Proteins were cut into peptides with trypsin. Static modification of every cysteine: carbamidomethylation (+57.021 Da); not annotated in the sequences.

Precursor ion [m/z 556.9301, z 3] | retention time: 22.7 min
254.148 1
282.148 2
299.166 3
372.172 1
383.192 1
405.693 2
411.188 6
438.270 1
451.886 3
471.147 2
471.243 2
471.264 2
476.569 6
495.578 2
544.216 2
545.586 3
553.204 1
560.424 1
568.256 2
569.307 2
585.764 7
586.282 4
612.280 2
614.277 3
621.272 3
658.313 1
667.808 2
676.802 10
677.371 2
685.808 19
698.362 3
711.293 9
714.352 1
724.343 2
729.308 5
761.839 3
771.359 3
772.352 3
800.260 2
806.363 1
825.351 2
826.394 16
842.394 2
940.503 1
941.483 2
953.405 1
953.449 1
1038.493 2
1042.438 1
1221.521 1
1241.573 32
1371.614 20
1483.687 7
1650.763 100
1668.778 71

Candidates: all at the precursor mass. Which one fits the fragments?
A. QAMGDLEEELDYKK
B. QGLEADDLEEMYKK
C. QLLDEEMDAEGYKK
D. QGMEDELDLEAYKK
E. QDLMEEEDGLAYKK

Option: B; peptide: QGLEADDLEEMYKK. The number of matched b and y ions is 2 for A, 12 for B, 2 for C, 3 for D and 2 for E.

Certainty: 99%
Annotated peaks:
- 1668.778: precursor
- 1241.573: y10
- 685.808: y11++
- 676.802: y11-H2O++
- 711.293: b7-H2O
- 585.764: y9++
- 1483.687: y12
- 411.188: b4-NH3
- 729.308: b7
- 586.282: a6
- 614.277: b6
- 698.362: y5
- 299.166: b3
- 761.839: b13++
- 282.148: b3-NH3
- 569.307: y4
- 612.280: y10-H2O++
- 842.394: b8
- 405.693: y6-NH3++
- 825.351: b8-NH3
- 1038.493: y8-NH3
- 438.270: y3
- 953.405: b9-H2O